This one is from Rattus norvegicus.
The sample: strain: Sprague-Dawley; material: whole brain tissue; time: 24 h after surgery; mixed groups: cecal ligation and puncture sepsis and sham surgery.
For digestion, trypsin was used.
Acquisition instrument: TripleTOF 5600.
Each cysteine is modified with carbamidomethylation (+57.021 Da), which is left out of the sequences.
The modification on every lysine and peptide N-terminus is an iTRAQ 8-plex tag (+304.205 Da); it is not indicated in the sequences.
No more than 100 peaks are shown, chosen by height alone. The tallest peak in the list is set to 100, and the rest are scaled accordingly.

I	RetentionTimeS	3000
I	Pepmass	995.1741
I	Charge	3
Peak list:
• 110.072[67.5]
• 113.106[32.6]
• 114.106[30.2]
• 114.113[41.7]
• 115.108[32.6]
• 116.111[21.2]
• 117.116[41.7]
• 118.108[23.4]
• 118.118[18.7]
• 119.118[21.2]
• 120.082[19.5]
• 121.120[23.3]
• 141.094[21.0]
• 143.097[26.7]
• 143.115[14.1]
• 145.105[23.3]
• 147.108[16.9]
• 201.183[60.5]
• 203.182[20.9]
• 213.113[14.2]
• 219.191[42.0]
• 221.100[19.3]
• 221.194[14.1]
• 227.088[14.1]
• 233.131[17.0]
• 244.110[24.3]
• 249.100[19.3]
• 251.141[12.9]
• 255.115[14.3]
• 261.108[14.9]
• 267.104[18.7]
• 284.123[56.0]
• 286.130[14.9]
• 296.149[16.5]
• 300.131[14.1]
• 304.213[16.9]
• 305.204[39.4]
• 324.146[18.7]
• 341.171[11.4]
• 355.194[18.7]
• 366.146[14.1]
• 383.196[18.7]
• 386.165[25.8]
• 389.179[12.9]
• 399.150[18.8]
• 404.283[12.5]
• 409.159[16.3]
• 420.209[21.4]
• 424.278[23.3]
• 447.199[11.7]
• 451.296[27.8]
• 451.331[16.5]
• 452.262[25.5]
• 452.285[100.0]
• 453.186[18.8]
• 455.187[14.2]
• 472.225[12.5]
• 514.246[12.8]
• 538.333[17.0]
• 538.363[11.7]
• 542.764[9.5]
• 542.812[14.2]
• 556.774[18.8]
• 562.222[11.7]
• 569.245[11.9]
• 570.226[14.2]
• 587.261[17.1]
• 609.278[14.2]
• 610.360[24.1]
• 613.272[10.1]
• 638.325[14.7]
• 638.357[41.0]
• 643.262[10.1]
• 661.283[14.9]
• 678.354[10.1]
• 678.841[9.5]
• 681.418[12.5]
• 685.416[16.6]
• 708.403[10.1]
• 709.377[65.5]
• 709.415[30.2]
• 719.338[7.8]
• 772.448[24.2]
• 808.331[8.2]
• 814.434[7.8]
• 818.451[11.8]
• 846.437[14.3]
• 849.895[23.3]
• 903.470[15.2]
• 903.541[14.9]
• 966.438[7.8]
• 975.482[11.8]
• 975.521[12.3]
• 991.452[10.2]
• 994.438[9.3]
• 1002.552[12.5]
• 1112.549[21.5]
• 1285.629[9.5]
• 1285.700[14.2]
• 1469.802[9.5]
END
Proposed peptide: FWAHEHWGLDDPADVMSFSK
Match confidence: fairly confident
PTMs: only the fixed ones; Monoisotopic mass: 2982.4584 Da; Error: +14.1 ppm; Share of listed intensity explained: 41%; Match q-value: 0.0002; Source protein: 4-aminobutyrate aminotransferase, mitochondrial (Abat, P50554); Protein's organism: Rattus norvegicus; Order not shown by the fragments: A3-H4, W7-D11, P12-D14, F18-K20
What each peak is: 685.416 (y3) | 772.448 (y4) | 903.470 (y5) | 1002.552 (y6) | 452.285 (b1) | 638.357 (b2) | 846.437 (b4) | 975.482 (b5) | 1112.549 (b6) | 556.774 (b6++) | 849.895 (b11++) | 991.452 (b14++) | 424.278 (a1) | 610.360 (a2) | 818.451 (a4) | 284.123 (int DPA) | 366.146 (int MSF) | 399.150 (int DDPA) | 453.186 (int EHW) | 110.072 (H immonium) | 113.106 (tag reporter) | 114.106 (tag reporter) | 114.113 (tag reporter) | 115.108 (tag reporter) | 116.111 (tag reporter) | 117.116 (tag reporter) | 118.108 (tag reporter) | 118.118 (tag reporter) | 119.118 (tag reporter) | 121.120 (tag reporter)